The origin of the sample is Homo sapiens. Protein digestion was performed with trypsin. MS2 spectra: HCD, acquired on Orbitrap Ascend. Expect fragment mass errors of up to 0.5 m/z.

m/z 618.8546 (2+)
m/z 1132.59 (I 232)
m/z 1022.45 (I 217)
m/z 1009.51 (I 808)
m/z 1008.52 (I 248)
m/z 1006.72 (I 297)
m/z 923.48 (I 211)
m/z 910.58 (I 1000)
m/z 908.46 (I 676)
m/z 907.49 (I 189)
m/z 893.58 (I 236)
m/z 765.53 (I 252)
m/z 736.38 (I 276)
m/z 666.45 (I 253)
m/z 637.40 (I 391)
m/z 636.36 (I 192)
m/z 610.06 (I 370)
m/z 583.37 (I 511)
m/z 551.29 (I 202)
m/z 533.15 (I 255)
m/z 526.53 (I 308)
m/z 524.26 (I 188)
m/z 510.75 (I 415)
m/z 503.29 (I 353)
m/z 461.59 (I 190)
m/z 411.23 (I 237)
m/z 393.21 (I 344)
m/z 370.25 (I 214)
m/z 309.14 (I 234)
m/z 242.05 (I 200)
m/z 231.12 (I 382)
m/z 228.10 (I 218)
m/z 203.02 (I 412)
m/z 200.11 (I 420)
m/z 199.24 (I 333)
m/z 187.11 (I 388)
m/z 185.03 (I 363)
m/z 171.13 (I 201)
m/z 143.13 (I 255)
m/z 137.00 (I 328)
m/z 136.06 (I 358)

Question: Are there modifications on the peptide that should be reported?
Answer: Yes. Modification entry: a heavy SILAC label on K10.

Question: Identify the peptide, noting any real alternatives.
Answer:
1. TELQQLIQQK[+8.0142] | secure, 99%

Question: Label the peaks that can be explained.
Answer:
203.02 a2
231.12 b2
393.21 y3-H2O
411.23 y3
524.26 y4
610.06 parent-H2O²⁺
637.40 y5
765.53 y6
893.58 y7
1006.72 y8

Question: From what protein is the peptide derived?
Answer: Phosphoinositide 3-kinase regulatory subunit 4 (PIK3R4, Q99570), residues 942 to 951.

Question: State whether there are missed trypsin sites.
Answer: It has none.

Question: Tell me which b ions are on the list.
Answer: b2.

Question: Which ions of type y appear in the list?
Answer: y3, y4, y5, y6, y7 and y8.